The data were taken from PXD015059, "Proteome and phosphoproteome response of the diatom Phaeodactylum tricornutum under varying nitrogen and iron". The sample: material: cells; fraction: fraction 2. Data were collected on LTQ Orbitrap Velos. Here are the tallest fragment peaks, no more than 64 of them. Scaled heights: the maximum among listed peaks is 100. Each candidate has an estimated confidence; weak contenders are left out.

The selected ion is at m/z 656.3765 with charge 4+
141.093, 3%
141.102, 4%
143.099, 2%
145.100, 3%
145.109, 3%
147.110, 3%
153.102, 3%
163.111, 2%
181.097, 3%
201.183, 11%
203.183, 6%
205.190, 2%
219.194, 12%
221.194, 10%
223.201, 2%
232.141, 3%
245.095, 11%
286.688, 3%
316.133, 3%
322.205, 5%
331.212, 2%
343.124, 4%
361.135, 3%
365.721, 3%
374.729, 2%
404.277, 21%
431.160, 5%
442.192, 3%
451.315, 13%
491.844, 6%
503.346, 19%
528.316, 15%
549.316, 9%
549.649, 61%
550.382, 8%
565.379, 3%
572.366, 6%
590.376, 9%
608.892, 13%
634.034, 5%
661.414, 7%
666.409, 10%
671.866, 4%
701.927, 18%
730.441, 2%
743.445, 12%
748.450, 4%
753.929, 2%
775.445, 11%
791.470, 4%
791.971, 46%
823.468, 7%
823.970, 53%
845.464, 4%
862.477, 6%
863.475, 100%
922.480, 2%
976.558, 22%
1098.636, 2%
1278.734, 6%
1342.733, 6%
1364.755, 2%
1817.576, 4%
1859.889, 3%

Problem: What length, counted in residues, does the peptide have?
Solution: Residues: 16.

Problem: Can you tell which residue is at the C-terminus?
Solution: The residue is lysine (K).

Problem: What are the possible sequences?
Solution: [+304.2054]-VVSASDIPM[+15.9949]ADSFK[+304.2054]VK[+304.2054] [95%]

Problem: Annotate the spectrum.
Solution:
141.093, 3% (n/a)
141.102, 4% (n/a)
143.099, 2% (n/a)
145.100, 3% (n/a)
145.109, 3% (n/a)
147.110, 3% (n/a)
153.102, 3% (n/a)
163.111, 2% (n/a)
181.097, 3% (n/a)
201.183, 11% (n/a)
203.183, 6% (n/a)
205.190, 2% (n/a)
219.194, 12% (n/a)
221.194, 10% (n/a)
223.201, 2% (n/a)
232.141, 3% (n/a)
245.095, 11% (internal PM[+15.9949])
286.688, 3% (n/a)
316.133, 3% (internal PM[+15.9949]A)
322.205, 5% (n/a)
331.212, 2% (n/a)
343.124, 4% (n/a)
361.135, 3% (internal SASD)
365.721, 3% (n/a)
374.729, 2% (n/a)
404.277, 21% (b1)
431.160, 5% (internal PM[+15.9949]AD)
442.192, 3% (n/a)
451.315, 13% (y1)
491.844, 6% (y3^2)
503.346, 19% (b2)
528.316, 15% (n/a)
549.316, 9% (n/a)
549.649, 61% (y9^3)
550.382, 8% (y2)
565.379, 3% (y4^2)
572.366, 6% (b3-H2O)
590.376, 9% (b3)
608.892, 13% (y5^2)
634.034, 5% (n/a)
661.414, 7% (b4)
666.409, 10% (y6^2)
671.866, 4% (n/a)
701.927, 18% (y7^2)
730.441, 2% (b5-H2O)
743.445, 12% (y8-CH4SO^2)
748.450, 4% (b5)
753.929, 2% (n/a)
775.445, 11% (y8^2)
791.470, 4% (n/a)
791.971, 46% (y9-CH4SO^2)
823.468, 7% (n/a)
823.970, 53% (y9^2)
845.464, 4% (b6-H2O)
862.477, 6% (n/a)
863.475, 100% (b6)
922.480, 2% (n/a)
976.558, 22% (b7)
1098.636, 2% (n/a)
1278.734, 6% (n/a)
1342.733, 6% (n/a)
1364.755, 2% (n/a)
1817.576, 4% (n/a)
1859.889, 3% (n/a)

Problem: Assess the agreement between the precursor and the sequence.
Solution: The expected m/z is 656.3789, making the error -3.7 ppm.

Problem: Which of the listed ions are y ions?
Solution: y1, y2, y3, y4, y5, y6, y7, y8 and y9.

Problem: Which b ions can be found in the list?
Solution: b1, b2, b3, b4, b5, b6 and b7.

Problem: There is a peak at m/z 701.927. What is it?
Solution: The m/z 701.927 peak is y7^2, meaning the last 7 residues (ADSFKVK), charge 2+.